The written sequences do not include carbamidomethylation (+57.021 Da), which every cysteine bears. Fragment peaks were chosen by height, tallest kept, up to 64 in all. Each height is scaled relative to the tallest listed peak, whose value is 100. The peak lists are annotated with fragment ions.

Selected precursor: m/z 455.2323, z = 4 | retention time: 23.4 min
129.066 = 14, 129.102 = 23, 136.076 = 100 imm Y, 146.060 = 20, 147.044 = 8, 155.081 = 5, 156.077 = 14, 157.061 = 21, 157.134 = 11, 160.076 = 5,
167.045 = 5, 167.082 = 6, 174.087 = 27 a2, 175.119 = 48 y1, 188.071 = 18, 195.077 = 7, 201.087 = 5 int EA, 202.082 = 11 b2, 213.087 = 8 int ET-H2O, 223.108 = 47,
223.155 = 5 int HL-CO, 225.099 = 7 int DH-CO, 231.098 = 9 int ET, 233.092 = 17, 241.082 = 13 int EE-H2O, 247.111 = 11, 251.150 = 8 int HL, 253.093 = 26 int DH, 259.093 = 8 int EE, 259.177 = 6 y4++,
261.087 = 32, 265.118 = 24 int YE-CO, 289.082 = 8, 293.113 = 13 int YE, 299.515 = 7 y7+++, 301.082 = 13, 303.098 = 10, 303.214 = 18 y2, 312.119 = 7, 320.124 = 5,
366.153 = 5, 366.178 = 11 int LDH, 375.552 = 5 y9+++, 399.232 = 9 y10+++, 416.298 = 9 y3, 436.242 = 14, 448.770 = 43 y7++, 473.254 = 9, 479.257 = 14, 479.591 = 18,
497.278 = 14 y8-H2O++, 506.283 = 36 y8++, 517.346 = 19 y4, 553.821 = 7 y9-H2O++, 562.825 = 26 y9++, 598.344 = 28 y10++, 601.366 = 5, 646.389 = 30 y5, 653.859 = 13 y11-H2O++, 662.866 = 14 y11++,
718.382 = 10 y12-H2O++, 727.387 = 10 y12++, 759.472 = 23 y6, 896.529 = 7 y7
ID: NSYEEALDHLETLKR
Conf.: 0.70
Not ruled out: NSYEEAIDHLETLKR (0.25)
These differ only by I and L, which have the same mass.

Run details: Proteins were cut into peptides with trypsin. MS/MS on Q Exactive, fragmentation by HCD.